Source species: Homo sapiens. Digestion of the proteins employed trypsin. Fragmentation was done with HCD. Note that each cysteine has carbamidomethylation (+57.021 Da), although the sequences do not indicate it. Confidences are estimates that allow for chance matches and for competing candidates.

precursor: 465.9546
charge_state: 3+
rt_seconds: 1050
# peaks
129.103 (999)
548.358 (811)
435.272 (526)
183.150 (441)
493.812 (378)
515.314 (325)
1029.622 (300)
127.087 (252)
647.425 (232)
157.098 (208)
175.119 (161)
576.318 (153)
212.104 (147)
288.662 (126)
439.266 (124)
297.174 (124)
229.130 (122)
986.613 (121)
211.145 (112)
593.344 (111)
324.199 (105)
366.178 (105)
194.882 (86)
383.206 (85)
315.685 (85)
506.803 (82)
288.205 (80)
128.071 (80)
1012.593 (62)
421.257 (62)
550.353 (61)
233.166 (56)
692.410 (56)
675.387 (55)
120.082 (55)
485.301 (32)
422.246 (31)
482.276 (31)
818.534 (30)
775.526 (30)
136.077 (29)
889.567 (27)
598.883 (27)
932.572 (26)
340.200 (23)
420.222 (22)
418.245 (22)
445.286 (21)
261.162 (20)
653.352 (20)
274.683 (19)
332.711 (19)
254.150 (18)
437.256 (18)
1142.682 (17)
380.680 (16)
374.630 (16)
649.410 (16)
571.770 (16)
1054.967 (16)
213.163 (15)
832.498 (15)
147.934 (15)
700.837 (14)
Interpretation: (carb)-GVPIPNKVIFIR
Chance of being right: 0.99
Next best: none in contention
Elemental formula: C66H110N18O15; Theoretical neutral mass: 1394.8398 Da; Precursor error: +1.5 ppm; Share of listed intensity explained: 37%; Bond coverage: 10 of 11; From protein: Alpha-2-macroglobulin (A2M, P01023); Location: 376-387; Species: Homo sapiens
Ion assignments: 120.082 (Imm-F), 175.119 (y1), 274.683 (y4^2), 288.205 (y2), 340.200 (internal-PNK), 418.245 (y3-NH3), 435.272 (y3), 439.266 (internal-PNKV), 445.286 (y7^2), 485.301 (y8-NH3^2), 493.812 (y8^2), 548.358 (y4), 550.353 (y9^2), 598.883 (y10^2), 647.425 (y5), 649.410 (internal-PIPNKV), 775.526 (y6), 889.567 (y7), 986.613 (y8)